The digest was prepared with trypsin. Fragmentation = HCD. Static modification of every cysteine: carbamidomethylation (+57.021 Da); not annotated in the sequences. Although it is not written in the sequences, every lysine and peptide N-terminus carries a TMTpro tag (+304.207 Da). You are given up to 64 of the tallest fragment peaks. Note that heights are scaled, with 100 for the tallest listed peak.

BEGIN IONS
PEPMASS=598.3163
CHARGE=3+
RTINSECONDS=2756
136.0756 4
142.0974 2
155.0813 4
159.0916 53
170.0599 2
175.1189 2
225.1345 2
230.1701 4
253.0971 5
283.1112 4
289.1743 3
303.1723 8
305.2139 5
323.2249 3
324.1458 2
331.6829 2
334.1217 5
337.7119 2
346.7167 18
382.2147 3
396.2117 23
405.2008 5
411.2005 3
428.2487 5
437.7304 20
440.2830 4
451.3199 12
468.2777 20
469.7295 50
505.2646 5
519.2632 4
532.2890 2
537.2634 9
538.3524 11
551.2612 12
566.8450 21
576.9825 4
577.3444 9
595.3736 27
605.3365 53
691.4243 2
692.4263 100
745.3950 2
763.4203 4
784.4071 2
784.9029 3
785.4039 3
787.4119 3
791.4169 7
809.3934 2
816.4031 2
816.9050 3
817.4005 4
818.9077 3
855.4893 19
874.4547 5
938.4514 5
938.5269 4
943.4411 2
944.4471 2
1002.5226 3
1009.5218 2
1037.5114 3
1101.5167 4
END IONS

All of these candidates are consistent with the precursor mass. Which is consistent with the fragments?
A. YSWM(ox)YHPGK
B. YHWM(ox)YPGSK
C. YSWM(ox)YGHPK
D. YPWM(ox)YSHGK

B.

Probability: 99%
What each peak is: y1 at 451.3199, y2 at 538.3524, y3 at 595.3736, y4 at 692.4263, y4++ at 346.7167, y5 at 855.4893, y5++ at 428.2487, y6 at 1002.5226, b1 at 468.2777, b2 at 605.3365, b2++ at 303.1723, b3 at 791.4169, b3++ at 396.2117, b4 at 938.4514, b4++ at 469.7295, b5 at 1101.5167, b5++ at 551.2612, y4-H2O++ at 337.7119, y6-CH4SO at 938.5269, b4-CH4SO at 874.4547, b5-CH4SO at 1037.5114, a1 at 440.2830, a2 at 577.3444, a3 at 763.4203, parent-CH4SO+++ at 576.9825, int(PG) at 155.0813, int(HW) at 324.1458, int(WM(ox)) at 334.1217, imm(Y) at 136.0756, imm(W) at 159.0916, intact tag at 305.2139